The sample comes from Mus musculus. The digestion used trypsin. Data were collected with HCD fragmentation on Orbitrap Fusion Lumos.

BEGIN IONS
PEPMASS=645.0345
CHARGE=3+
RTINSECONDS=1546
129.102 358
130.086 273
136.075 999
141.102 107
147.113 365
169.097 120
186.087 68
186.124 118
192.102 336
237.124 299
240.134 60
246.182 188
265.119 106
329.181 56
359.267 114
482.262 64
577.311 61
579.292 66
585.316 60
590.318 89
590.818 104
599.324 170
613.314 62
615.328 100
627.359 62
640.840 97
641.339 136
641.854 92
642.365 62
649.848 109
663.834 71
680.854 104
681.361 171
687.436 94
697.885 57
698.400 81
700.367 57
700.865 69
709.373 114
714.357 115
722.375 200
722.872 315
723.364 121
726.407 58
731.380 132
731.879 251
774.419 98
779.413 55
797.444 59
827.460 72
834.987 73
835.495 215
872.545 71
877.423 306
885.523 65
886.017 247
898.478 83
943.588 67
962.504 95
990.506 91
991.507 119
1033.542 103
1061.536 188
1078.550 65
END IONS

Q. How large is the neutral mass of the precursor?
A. 1932.082 Da, i.e. (m/z − 1.00728) × 3.

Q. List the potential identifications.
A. YTGTRPSNLAK[+57.0215]NTILVK - probable

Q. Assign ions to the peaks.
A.
| m/z | ion |
|---|---|
| 129.102 | y1-H2O |
| 130.086 | y1-NH3 |
| 136.075 | Y immonium |
| 147.113 | y1 |
| 237.124 | a2 |
| 246.182 | y2 |
| 265.119 | b2 |
| 329.181 | internal-NTI |
| 359.267 | y3 |
| 579.292 | b5 |
| 615.328 | b11-NH3²⁺ |
| 680.854 | b12²⁺ |
| 681.361 | b12²⁺ M+1 |
| 687.436 | y6 |
| 722.375 | b13-H2O²⁺ |
| 722.872 | b13-NH3²⁺ |
| 731.380 | b13²⁺ |
| 779.413 | b14-NH3²⁺ |
| 834.987 | y15²⁺ |
| 872.545 | y7 |
| 877.423 | b8 |
| 885.523 | y16²⁺ |
| 943.588 | y8 |
| 962.504 | a9 |
| 990.506 | b9 |
| 1033.542 | a10 |
| 1061.536 | b10 |

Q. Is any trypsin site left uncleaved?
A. Count: 0.